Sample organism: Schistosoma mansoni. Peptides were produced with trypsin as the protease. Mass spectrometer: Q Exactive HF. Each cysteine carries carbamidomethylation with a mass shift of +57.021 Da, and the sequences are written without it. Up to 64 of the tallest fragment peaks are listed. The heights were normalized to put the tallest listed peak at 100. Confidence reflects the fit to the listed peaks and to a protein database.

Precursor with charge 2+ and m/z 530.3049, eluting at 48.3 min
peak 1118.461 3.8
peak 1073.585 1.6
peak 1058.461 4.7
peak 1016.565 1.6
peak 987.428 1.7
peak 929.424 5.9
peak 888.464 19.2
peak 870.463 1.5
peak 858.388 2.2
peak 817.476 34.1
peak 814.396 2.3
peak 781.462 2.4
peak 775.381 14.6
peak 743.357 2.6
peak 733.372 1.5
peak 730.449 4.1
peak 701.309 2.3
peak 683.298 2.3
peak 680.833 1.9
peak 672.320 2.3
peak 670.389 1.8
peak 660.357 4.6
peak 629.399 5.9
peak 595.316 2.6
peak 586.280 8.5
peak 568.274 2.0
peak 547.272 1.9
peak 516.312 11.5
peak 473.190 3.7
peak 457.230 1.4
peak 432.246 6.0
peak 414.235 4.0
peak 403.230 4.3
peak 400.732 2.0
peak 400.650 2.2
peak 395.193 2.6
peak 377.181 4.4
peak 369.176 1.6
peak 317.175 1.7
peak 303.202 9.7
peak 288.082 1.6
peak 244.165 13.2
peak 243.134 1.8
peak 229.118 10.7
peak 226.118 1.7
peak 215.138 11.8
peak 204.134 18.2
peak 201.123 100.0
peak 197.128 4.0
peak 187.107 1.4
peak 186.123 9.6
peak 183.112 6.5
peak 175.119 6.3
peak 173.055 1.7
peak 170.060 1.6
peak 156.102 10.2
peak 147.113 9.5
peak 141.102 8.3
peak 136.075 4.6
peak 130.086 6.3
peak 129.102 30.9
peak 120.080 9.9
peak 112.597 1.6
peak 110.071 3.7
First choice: EISTLLVER (confidence 0.99)
PTMs: none; Calculated monoisotopic mass: 1058.5972 Da; Share of listed intensity explained: 17%; Bonds covered: 6 of 8; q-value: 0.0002; Observed mass: 1058.595 Da
Annotated peaks:
peak 1118.461 3.8 = unassigned
peak 1073.585 1.6 = unassigned
peak 1058.461 4.7 = unassigned
peak 1016.565 1.6 = unassigned
peak 987.428 1.7 = unassigned
peak 929.424 5.9 = unassigned
peak 888.464 19.2 = unassigned
peak 870.463 1.5 = unassigned
peak 858.388 2.2 = unassigned
peak 817.476 34.1 = y7
peak 814.396 2.3 = unassigned
peak 781.462 2.4 = unassigned
peak 775.381 14.6 = unassigned
peak 743.357 2.6 = unassigned
peak 733.372 1.5 = unassigned
peak 730.449 4.1 = y6
peak 701.309 2.3 = unassigned
peak 683.298 2.3 = unassigned
peak 680.833 1.9 = unassigned
peak 672.320 2.3 = unassigned
peak 670.389 1.8 = unassigned
peak 660.357 4.6 = unassigned
peak 629.399 5.9 = y5
peak 595.316 2.6 = unassigned
peak 586.280 8.5 = unassigned
peak 568.274 2.0 = unassigned
peak 547.272 1.9 = unassigned
peak 516.312 11.5 = y4
peak 473.190 3.7 = unassigned
peak 457.230 1.4 = unassigned
peak 432.246 6.0 = unassigned
peak 414.235 4.0 = unassigned
peak 403.230 4.3 = y3
peak 400.732 2.0 = y7-NH3++
peak 400.650 2.2 = unassigned
peak 395.193 2.6 = unassigned
peak 377.181 4.4 = unassigned
peak 369.176 1.6 = unassigned
peak 317.175 1.7 = unassigned
peak 303.202 9.7 = unassigned
peak 288.082 1.6 = unassigned
peak 244.165 13.2 = unassigned
peak 243.134 1.8 = b2
peak 229.118 10.7 = unassigned
peak 226.118 1.7 = unassigned
peak 215.138 11.8 = a2
peak 204.134 18.2 = unassigned
peak 201.123 100.0 = unassigned
peak 197.128 4.0 = unassigned
peak 187.107 1.4 = unassigned
peak 186.123 9.6 = unassigned
peak 183.112 6.5 = unassigned
peak 175.119 6.3 = y1
peak 173.055 1.7 = unassigned
peak 170.060 1.6 = unassigned
peak 156.102 10.2 = unassigned
peak 147.113 9.5 = unassigned
peak 141.102 8.3 = unassigned
peak 136.075 4.6 = unassigned
peak 130.086 6.3 = unassigned
peak 129.102 30.9 = unassigned
peak 120.080 9.9 = unassigned
peak 112.597 1.6 = unassigned
peak 110.071 3.7 = unassigned